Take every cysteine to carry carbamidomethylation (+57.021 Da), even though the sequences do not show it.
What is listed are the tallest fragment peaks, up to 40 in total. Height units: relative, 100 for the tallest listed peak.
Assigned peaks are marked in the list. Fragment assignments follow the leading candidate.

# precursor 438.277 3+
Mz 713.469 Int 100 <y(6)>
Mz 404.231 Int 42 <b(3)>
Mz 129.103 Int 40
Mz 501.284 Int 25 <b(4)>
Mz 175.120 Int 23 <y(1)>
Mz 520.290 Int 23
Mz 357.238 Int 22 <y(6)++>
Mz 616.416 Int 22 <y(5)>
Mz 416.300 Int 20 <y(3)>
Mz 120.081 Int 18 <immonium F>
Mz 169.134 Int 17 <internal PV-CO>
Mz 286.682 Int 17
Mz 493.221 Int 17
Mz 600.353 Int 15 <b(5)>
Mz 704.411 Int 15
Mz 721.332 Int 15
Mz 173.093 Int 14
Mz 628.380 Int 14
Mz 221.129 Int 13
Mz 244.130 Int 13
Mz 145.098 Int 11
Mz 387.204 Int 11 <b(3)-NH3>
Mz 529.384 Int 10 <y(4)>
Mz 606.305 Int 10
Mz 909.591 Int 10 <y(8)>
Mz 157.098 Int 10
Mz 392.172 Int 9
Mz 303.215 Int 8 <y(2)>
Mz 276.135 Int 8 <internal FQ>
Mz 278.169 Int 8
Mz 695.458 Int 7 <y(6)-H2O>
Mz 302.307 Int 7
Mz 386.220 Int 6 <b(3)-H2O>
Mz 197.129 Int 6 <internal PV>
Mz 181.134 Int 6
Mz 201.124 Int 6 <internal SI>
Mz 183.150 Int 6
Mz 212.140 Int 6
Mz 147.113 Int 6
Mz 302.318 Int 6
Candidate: KFQPVPSILKR
Estimated probability: 0.99
Mods: none
Elemental formula: C62H105N17O14
Cleavages seen: 8 of 10
Measured neutral mass: 1311.809 Da
Stretches of unproven order: K1-Q3

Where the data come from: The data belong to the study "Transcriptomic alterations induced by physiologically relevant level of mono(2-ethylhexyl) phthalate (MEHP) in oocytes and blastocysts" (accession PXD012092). The specimen is from Bos taurus. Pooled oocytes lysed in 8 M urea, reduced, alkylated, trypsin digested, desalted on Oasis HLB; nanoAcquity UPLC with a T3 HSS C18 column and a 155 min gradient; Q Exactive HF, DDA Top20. The protease used was trypsin.